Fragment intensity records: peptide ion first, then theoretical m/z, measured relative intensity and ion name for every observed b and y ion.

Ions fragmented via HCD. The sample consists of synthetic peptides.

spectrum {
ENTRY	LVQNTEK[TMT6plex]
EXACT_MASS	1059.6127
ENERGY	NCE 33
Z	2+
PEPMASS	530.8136
                     mass    Relative intensity [%]                       Ion
=============================================================================
                  213.160                     34.45                        b2
                  341.218                     22.22                        b3
                  376.276                     89.99                        y1
                  424.737                     25.56                     y5^2+
                  455.261                      6.67                        b4
                  505.318                     66.65                        y2
                  606.366                     63.33                        y3
                  720.409                    100.00                        y4
                  848.468                     45.56                        y5
}

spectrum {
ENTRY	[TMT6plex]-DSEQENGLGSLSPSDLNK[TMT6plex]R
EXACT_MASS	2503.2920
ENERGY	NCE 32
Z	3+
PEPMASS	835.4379
                     mass    Relative intensity [%]                       Ion
=============================================================================
                  175.119                     11.00                        y1
                  266.692                      4.00                     y2^2+
                  323.714                      4.00                     y3^2+
                  345.197                     17.00                        b1
                  380.256                    100.00                     y4^2+
                  432.229                      4.00                        b2
                  437.769                      5.00                     y5^2+
                  529.811                     34.01                     y7^2+
                  561.272                     15.00                        b3
                  573.327                     26.00                     y8^2+
                  629.869                     10.00                     y9^2+
                  646.420                      2.00                        y3
                  673.385                      7.00                    y10^2+
                  689.330                     13.00                        b4
                  701.896                     20.00                    y11^2+
                  758.438                      7.00                    y12^2+
                  759.504                      8.00                        y4
                  786.949                     13.00                    y13^2+
                  818.373                     20.00                        b5
                  843.970                     15.00                    y14^2+
                  908.492                      5.00                    y15^2+
                  932.416                      9.00                        b6
                  961.563                      3.00                        y6
                  989.437                     23.00                        b7
                 1037.042                      3.00                    y17^2+
                 1058.616                     29.00                        y7
                 1080.558                      9.00                    y18^2+
                 1102.521                     10.00                        b8
                 1145.648                     15.00                        y8
                 1159.543                      5.00                        b9
                 1165.597                     12.00                    b18^2+
                 1246.575                      7.00                       b10
                 1258.732                      2.00                        y9
                 1345.764                      2.00                       y10
                 1359.659                      3.00                       b11
                 1402.785                      6.00                       y11
                 1446.691                      4.00                       b12
}

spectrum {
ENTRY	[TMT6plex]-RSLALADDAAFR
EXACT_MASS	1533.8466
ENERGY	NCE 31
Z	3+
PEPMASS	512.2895
                     mass    Relative intensity [%]                       Ion
=============================================================================
                  175.119                     27.00                        y1
                  193.639                      5.00                     b1^2+
                  237.155                      8.00                     b2^2+
                  293.697                      4.00                     b3^2+
                  322.187                      4.00                        y2
                  329.216                     16.00                     b4^2+
                  385.758                     21.00                     b5^2+
                  393.224                      8.00                        y3
                  421.276                     18.01                     b6^2+
                  464.262                     52.98                        y4
                  478.790                     56.01                     b7^2+
                  536.303                    100.00                     b8^2+
                  571.822                     35.01                     b9^2+
                  579.289                     35.01                        y5
                  586.387                      1.00                        b3
                  607.341                     45.00                    b10^2+
                  657.424                      7.00                        b4
                  680.875                     10.00                    b11^2+
                  694.315                     32.01                        y6
                  765.353                     34.01                        y7
                  770.509                      4.00                        b5
                  841.546                      1.00                        b6
                  878.437                     10.00                        y8
                  949.474                      4.00                        y9
                 1062.558                      4.00                       y10
                 1071.600                      1.00                        b8
                 1142.637                      1.00                        b9
                 1149.590                      1.00                       y11
                 1213.674                      4.00                       b10
}